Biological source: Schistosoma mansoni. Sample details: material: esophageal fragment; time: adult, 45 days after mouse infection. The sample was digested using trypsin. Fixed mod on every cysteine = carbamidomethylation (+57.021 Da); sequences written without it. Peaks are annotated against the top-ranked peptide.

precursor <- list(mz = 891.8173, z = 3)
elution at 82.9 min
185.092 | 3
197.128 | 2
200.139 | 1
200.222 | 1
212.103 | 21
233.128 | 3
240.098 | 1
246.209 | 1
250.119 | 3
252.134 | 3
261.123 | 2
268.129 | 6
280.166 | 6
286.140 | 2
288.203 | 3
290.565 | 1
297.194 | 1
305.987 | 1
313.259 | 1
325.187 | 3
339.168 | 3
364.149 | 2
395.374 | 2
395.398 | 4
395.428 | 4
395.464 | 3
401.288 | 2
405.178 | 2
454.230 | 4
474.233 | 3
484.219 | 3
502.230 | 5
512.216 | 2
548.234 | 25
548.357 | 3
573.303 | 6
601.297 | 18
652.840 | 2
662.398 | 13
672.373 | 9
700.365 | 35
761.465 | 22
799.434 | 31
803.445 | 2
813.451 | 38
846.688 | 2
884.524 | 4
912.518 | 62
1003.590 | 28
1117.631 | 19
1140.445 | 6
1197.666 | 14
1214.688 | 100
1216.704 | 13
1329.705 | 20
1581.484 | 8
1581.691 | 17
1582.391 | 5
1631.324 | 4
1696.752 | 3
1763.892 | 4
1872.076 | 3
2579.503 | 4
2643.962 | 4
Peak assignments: y2 = 288.203 | y3 = 401.288 | y4 = 548.357 | y5 = 662.398 | y6 = 761.465 | y8 = 1003.590 | y9 = 1117.631 | y10 = 1214.688 | y11 = 1329.705 | b2 = 197.128 | b6 = 601.297 | b7 = 700.365 | b8 = 799.434 | b9 = 912.518 | a6 = 573.303 | a7 = 672.373 | a9 = 884.524 | int. PS = 185.092 | int. PN = 212.103 | int. PPG = 252.134 | int. PST-H2O = 268.129 | int. PST = 286.140 | int. PNI = 325.187 | int. PPGS = 339.168 | int. TFD = 364.149 | int. PGSY = 405.178 | int. PNIE = 454.230 | int. PPGSY = 502.230 | int. PSTFD = 548.234
Ranking:
  VPPGSYVVIPSTFDPNIEVNFILR (0.99)
Modifications: none; Theoretical neutral mass: 2672.4214 Da; Mass error: +3.2 ppm; Share of listed intensity explained: 72%; Precursor neutral mass: 2672.430 Da; Order not fixed by the main ion series: V1-P2, P3-Y6, P10-F13, I17-E18, L23-R24